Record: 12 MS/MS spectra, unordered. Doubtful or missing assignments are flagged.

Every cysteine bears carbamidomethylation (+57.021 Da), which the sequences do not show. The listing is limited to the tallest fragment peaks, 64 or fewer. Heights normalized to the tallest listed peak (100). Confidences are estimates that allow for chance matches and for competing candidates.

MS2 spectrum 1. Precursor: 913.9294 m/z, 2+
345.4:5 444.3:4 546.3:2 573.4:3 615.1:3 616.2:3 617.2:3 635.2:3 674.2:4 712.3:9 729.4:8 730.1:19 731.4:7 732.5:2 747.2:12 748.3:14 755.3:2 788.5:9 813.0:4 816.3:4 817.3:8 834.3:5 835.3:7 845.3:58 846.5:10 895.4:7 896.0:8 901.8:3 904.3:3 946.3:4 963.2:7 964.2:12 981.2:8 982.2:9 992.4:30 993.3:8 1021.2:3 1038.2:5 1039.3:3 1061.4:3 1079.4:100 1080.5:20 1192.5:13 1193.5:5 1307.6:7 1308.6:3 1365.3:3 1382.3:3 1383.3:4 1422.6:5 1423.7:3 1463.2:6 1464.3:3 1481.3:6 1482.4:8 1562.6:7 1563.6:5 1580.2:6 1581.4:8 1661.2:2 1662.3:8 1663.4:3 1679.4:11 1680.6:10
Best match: not identified

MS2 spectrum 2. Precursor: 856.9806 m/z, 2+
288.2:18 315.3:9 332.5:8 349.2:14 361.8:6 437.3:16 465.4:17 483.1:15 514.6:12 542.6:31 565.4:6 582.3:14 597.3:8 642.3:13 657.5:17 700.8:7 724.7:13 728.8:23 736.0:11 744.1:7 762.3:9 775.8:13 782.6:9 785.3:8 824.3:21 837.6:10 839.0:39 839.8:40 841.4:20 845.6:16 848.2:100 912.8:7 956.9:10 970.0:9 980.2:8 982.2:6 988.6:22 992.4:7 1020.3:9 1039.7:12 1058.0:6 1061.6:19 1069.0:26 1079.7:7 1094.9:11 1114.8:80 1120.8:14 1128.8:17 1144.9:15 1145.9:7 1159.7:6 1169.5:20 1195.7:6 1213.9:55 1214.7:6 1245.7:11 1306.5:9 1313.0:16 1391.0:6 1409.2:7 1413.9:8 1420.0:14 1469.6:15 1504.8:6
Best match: QNGTVVGTDIAE[Methyl]LLLR, probability 0.90
Formula: C74H129N21O25
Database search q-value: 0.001
Order not fixed by the main ion series: Q1-N2, T4-V5, D9-I10, L15-R16
Assigned peaks: y2 at 288.2, y4 at 514.6, y5 at 657.5, y6 at 728.8, y8 at 956.9, y9 at 1058.0, y10 at 1114.8, y11 at 1213.9, y13 at 1413.9, y14 2+ at 736.0, y11-H2O at 1195.7, b6-NH3 at 582.3, b11-NH3 or y9-H2O at 1039.7, y12 or b13 at 1313.0, precursor-H2O 2+ at 848.2

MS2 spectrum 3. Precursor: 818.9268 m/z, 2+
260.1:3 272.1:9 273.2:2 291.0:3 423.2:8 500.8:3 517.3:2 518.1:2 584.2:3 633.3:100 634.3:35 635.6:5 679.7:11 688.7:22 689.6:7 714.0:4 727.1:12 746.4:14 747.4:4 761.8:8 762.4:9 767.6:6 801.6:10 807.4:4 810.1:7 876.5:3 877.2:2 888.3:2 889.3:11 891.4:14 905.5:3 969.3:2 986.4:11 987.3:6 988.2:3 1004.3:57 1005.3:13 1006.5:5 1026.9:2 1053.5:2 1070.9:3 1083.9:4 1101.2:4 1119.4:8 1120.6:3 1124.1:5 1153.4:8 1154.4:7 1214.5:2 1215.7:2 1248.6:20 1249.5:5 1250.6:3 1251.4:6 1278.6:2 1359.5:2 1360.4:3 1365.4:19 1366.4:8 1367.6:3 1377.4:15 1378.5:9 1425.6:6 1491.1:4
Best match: no peptide assigned

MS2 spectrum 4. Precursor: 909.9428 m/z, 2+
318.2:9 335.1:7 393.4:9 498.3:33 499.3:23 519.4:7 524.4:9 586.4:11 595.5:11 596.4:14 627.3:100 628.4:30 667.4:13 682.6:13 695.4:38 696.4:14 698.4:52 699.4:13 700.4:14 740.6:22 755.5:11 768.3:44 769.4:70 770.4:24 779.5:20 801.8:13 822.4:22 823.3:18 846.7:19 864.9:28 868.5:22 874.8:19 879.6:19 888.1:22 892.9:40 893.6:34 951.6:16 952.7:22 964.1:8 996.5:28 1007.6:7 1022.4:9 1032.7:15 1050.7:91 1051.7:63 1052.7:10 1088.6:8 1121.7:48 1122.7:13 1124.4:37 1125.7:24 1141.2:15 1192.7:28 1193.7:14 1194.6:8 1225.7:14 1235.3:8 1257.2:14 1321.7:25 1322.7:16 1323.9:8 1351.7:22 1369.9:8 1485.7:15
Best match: [Delta:H(2)C(2)]-ELAQQVQQVAAEYCR, probability 0.90
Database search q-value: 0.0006
Order not fixed by the main ion series: E1-A3, C14-R15
Assigned peaks: y2 at 335.1, y3 at 498.3, y4 at 627.3, y5 at 698.4, y6 at 769.4, y7 at 868.5, y8 at 996.5, y11 at 1351.7, y12 2+ at 740.6, b5 at 596.4, b6 at 695.4, b8 at 951.6, b9 at 1050.7, b10 at 1121.7, b11 at 1192.7, b12 at 1321.7, y2-NH3 at 318.2, a6 or y11-H2O 2+ at 667.4, y4 13C at 628.4, b6 13C at 696.4, y5 13C at 699.4, y6 13C at 770.4, b9 13C at 1051.7, b10 13C at 1122.7, b11 13C at 1193.7, b12 13C at 1322.7

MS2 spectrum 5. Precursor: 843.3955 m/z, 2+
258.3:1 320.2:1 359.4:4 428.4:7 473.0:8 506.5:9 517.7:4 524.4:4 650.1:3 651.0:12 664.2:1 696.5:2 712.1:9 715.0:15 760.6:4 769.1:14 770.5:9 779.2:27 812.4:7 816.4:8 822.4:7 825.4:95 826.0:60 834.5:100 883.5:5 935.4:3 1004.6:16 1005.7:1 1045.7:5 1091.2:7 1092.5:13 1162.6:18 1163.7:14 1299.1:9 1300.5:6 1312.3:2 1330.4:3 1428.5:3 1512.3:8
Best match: EKEHASGSGAQSE[Methyl]AAGR, probability 0.80
Assigned peaks: y11 at 1004.6, y13 at 1162.6, y15 at 1428.5, y15 2+ at 715.0, y16 2+ at 779.2, b2 at 258.3, b4 at 524.4, b9 at 883.5, b6-H2O at 664.2, a3 at 359.4, precursor-H2O 2+ at 834.5, y11 13C at 1005.7, y13 13C at 1163.7

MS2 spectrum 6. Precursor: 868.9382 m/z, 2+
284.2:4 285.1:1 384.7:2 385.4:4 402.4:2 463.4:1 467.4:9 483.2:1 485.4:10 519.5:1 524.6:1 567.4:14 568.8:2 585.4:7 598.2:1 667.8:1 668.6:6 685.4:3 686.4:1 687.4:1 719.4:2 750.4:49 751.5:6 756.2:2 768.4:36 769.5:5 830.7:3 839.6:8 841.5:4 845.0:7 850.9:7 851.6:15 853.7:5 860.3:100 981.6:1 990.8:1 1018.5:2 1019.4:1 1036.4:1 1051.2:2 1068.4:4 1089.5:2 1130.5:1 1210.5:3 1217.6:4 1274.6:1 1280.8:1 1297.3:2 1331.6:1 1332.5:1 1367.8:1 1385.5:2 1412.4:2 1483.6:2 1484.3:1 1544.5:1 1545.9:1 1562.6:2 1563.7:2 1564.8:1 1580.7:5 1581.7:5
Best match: RPVSSAASVYAGAGGSGSR, probability 0.99
Formula: C71H117N25O26
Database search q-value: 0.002
Order not fixed by the main ion series: P2-S5, S8-Y10, A11-A13, G14-R19
Assigned peaks: y9 at 719.4, y12 at 1068.4, y14 at 1210.5, y18 at 1580.7, b10 at 1018.5, b13 at 1217.6, y18-NH3 at 1563.7, precursor-H2O 2+ at 860.3, b10 13C at 1019.4, y18-NH3 13C at 1564.8, y18 13C at 1581.7

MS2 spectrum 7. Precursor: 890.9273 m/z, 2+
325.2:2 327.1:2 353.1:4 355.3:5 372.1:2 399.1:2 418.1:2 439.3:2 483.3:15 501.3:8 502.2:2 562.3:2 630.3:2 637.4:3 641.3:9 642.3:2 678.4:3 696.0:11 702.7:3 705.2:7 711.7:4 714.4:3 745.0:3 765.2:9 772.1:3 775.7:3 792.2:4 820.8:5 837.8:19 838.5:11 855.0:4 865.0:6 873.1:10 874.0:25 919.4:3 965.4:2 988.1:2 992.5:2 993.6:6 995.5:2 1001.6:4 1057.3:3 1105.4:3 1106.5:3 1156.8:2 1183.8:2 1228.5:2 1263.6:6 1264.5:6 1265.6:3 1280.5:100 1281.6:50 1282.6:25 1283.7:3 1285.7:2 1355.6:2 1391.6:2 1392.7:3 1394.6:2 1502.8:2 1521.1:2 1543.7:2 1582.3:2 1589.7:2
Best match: TGTLQPW[Trp->Kynurenin]NSDSTLNSR, probability 0.40
Assigned peaks: y7 at 792.2, y9 at 993.6, y11 at 1280.5, b5 at 501.3, y11-NH3 at 1263.6, y12-H2O 2+ at 696.0, b4-H2O at 355.3, b5-H2O at 483.3, b15-NH3 at 1589.7, a12 at 1264.5, b5 13C at 502.2, y11 13C at 1281.6

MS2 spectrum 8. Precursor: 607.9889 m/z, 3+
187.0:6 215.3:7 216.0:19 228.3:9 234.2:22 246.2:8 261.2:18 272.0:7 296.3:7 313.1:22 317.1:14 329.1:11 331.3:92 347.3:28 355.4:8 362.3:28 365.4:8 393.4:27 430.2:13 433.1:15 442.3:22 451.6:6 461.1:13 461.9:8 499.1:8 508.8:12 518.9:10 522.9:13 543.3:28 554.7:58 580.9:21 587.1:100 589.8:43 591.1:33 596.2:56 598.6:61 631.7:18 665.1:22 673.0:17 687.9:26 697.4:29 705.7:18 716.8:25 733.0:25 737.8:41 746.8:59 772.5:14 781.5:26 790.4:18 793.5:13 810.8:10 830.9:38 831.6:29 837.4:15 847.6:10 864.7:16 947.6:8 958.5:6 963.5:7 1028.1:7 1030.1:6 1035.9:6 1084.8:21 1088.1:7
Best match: [Acetyl]-RGDKYMATSQVLVPSK, probability 0.80
Assigned peaks: y2 at 234.2, y3 at 331.3, y4 at 430.2, y5 at 543.3, y9 at 958.5, y11 2+ at 580.9, b6 at 793.5, b7 2+ at 433.1, b10 2+ at 591.1, b13 2+ at 746.8, b12-H2O 2+ at 687.9, a2 at 228.3

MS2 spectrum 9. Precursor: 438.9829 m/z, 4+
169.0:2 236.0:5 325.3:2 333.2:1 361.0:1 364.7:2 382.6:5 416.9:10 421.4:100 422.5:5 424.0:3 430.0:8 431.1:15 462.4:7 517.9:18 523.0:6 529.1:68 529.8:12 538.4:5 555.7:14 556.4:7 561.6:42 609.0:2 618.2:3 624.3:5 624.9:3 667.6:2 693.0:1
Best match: no peptide assigned

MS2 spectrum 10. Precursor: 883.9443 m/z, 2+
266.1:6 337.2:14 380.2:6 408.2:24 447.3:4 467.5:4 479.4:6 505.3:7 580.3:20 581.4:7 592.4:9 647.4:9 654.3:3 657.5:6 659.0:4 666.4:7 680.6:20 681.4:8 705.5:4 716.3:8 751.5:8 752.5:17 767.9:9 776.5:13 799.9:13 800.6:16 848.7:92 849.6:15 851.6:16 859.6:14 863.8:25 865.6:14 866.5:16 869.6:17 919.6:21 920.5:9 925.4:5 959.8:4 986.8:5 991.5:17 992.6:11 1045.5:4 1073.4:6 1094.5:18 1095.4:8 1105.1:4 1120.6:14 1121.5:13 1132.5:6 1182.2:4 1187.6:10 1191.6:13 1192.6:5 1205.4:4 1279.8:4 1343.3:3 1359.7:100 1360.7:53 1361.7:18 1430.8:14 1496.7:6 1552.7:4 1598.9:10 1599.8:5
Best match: APPAAPAAEE[Methyl]PGNPGGPPR, probability 0.90
Formula: C77H119N23O25
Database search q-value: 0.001
Order not fixed by the main ion series: A1-P2, G12-N13, P14-R19
Assigned peaks: y6 at 580.3, y8 at 751.5, y10 at 991.5, y11 at 1120.6, y12 at 1191.6, y14 at 1359.7, y14 2+ at 680.6, y15 at 1430.8, y15 2+ at 716.3, y17 at 1598.9, y17 2+ at 799.9, b3 at 266.1, b4 at 337.2, b5 at 408.2, b6 at 505.3, b8 at 647.4, b9 at 776.5, b10 at 919.6, b13 at 1187.6, a5 at 380.2, a12 at 1045.5, y9 or y18 2+ at 848.7, y6 13C at 581.4, b10 13C at 920.5, y10 13C at 992.6, y12 13C at 1192.6, y14 13C at 1360.7, y17 13C at 1599.8

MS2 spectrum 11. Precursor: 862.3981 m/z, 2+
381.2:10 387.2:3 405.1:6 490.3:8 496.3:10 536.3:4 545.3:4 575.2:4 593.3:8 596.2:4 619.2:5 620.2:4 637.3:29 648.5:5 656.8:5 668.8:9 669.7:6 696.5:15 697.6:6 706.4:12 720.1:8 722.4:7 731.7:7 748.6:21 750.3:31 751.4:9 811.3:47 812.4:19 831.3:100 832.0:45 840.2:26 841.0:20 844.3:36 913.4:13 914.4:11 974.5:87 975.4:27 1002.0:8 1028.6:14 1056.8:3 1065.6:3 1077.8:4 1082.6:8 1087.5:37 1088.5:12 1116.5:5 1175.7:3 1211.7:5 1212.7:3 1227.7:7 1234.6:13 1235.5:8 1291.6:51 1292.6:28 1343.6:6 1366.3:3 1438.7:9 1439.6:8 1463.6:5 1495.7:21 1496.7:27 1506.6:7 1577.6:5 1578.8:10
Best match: [Delta:H(2)C(2)]-TTGFGM[Oxidation]IYDSLDYAK, probability 0.80
Assigned peaks: y3 at 381.2, y4 at 496.3, y6 at 696.5, y7 at 811.3, y8 at 974.5, y9 at 1087.5, y10 at 1234.6, y11 at 1291.6, y12 at 1438.7, y12 2+ at 720.1, y13 at 1495.7, y13 2+ at 748.6, b5 at 490.3, b6 at 637.3, b7 at 750.3, b8 at 913.4, b9 at 1028.6, b12 at 1343.6, b13 at 1506.6, b14 at 1577.6, y14-H2O at 1578.8, b6-H2O at 619.2, a4 at 405.1, a7 at 722.4, y6 13C at 697.6, b7 13C at 751.4, y7 13C at 812.4, y8 13C at 975.4, y9 13C at 1088.5, y10 13C at 1235.5, y11 13C at 1292.6, y12 13C at 1439.6

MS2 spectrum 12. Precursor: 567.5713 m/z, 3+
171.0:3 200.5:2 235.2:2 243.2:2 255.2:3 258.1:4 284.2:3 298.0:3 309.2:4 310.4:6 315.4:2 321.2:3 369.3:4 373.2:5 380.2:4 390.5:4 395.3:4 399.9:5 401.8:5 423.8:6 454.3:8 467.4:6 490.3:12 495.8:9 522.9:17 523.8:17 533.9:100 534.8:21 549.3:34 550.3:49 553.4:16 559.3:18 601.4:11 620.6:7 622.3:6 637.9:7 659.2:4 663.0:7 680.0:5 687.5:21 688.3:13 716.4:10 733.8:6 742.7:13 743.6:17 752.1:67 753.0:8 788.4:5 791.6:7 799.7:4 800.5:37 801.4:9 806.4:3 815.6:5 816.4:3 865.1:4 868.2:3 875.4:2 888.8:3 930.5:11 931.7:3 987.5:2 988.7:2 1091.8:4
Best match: none found

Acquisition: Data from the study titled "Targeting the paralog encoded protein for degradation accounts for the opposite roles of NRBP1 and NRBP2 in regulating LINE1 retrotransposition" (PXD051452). The sample comes from Homo sapiens. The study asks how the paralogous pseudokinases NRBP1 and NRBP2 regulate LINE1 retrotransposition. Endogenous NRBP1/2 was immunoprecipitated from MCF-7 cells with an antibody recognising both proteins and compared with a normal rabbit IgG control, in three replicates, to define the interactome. The digest was prepared with trypsin. Fragment masses are of low resolution, good to about 0.5 m/z.